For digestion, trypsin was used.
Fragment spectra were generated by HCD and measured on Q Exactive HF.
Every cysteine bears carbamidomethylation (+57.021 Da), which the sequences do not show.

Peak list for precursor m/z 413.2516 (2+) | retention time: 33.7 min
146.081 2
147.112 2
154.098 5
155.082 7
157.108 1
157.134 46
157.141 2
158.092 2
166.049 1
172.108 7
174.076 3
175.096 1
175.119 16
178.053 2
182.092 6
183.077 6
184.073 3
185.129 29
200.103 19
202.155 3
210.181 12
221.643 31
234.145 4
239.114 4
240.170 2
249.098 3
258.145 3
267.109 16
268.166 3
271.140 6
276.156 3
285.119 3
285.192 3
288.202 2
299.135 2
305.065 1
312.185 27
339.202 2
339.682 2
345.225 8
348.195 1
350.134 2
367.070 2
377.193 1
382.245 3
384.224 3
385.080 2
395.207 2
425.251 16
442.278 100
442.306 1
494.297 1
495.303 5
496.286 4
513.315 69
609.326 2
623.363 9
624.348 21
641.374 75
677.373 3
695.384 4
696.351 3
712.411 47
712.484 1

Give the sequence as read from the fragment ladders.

The precursor ion (m/z 413.2516, charge 2+) has a neutral mass of 824.489 Da.

y series read C-terminus first; origin at water plus a proton (19.018):
y1 175.119: +156.101 = R
y2 288.202: +113.083 = L/I
y3 345.225: +57.023 = G
y4 442.278: +97.053 = P
y5 513.315: +71.037 = A
y6 641.374: +128.059 = Q
y7 712.411: +71.037 = A
Taking the last y ion from MH+ leaves 113.08 = L/I

b series, read from the N-terminus, beginning at a proton (1.007):
b2 185.129: +184.122 = a mass that would fit A + L/I
b4 384.224: +199.095 = a mass that would fit A + Q

The peptide comes out as LAQAPGLR, calculated mass 824.487 Da. Caveat: nothing in these steps tells L from I.

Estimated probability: 0.99
Marked peaks: [(175.12, "y1"), (288.20, "y2"), (345.23, "y3"), (442.28, "y4"), (221.64, "y4++"), (513.32, "y5"), (641.37, "y6"), (712.41, "y7"), (185.13, "b2"), (384.22, "b4"), (157.11, "y1-H2O"), (158.09, "y1-NH3"), (425.25, "y4-NH3"), (496.29, "y5-NH3"), (624.35, "y6-NH3"), (695.38, "y7-NH3"), (348.20, "y7-NH3++"), (157.13, "a2"), (285.19, "a3"), (155.08, "PG internal"), (172.11, "AQ-CO internal"), (200.10, "AQ internal"), (268.17, "PGL internal"), (271.14, "AQA internal"), (339.20, "APGL internal")]